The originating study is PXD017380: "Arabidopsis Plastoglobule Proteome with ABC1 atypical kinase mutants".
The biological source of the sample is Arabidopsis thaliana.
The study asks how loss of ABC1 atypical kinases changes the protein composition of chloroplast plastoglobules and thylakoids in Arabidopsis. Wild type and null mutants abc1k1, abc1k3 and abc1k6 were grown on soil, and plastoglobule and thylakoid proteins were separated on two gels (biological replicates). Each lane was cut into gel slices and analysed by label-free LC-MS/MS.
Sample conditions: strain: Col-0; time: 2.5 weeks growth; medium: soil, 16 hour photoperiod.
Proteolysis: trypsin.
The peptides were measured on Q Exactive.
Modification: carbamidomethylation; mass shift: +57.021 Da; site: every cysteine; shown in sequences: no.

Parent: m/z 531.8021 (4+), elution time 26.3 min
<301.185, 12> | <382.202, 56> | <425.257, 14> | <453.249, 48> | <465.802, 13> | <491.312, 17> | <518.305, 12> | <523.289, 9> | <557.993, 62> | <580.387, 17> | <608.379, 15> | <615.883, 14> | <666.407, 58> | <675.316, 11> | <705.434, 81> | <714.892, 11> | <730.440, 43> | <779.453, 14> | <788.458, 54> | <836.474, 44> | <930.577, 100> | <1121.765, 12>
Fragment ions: 301.19: y3 +GPK, 608.38: y6 +PPI, 705.43: y7 +P, 930.58: y9 +PK, 615.88: y12^2 +ATK, 666.41: y13^2 +T, 730.44: y15^2 +GA, 836.47: y17^2 +PD, 557.99: y17^3, 382.20: b5, 453.25: b6 +A
Shortlist:
  PAAAAAPDGATATKPKPPPIGPK | 90%
Formula: C96H158N26O28 | Theoretical neutral mass: 2123.1739 Da | Precursor mass error: +2.5 ppm | Intensity explained: 74% | Cleavages seen: 9 of 22 | Termini: one end was not made by the enzyme | Order not fixed by the main ion series: P1-A5, P7-D8, G9-A10, A12-K14, P15-K16, P18-I20, G21-K23